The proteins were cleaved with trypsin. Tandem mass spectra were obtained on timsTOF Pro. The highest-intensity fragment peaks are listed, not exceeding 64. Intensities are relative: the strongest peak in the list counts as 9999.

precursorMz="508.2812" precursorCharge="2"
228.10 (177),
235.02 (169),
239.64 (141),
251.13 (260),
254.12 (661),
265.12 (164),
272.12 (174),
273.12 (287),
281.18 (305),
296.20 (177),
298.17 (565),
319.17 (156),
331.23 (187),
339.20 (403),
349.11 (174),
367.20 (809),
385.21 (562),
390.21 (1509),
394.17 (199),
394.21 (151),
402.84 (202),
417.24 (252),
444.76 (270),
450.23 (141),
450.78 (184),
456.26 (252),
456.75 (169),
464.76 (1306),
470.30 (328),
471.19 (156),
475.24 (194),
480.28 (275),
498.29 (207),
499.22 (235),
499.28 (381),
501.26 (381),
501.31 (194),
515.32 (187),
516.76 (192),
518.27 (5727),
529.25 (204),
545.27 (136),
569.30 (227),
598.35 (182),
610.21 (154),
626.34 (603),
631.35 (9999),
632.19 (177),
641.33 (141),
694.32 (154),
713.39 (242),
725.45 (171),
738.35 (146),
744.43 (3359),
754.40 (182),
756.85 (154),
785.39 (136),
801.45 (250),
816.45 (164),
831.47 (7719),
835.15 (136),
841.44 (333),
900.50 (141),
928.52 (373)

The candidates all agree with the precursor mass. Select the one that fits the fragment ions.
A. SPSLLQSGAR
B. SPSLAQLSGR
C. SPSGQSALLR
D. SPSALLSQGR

Answer: A
b and y ions that find a matching peak: 13 for A, 9 for B, 6 for C and 6 for D.

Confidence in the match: very strong, 99%
Peak assignments: 390.21 = y4 | 518.27 = y5 | 631.35 = y6 | 744.43 = y7 | 831.47 = y8 | 928.52 = y9 | 464.76 = y9^2 | 272.12 = b3 | 385.21 = b4 | 498.29 = b5 | 626.34 = b6 | 713.39 = b7 | 841.44 = b9 | 456.26 = y9-17^2 | 254.12 = b3-18 | 367.20 = b4-18 | 480.28 = b5-18 | 470.30 = a5 | 598.35 = a6 | 499.28 = parent-18^2